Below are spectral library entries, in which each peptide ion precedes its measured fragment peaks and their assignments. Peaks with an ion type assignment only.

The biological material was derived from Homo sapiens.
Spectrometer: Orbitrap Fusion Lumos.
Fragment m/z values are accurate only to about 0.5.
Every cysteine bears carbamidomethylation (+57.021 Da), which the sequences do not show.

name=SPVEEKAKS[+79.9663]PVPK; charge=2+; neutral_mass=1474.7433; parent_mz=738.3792
mz	intensity	label
129.1	9	y1-H2O
147.2	5	y1
157.2	3	a2
185.2	5	b2
226.2	16	y2-H2O
244.2	48	y2
266.3	4	b3-H2O
413.3	3	b4
440.4	10	y4
509.4	6	y5-H3PO4
542.4	4	b5
670.4	3	b6
689.7	100	parent-H3PO4^2+
723.5	5	b7-H2O
729.6	14	parent-H2O^2+
869.6	13	b8
870.6	6	b8 M+1
938.6	5	b9-H3PO4
1134.7	16	b11-H3PO4
1135.7	8	b11-H3PO4 M+1
1232.7	6	b11
1233.8	5	b11 M+1
ID confidence: 99%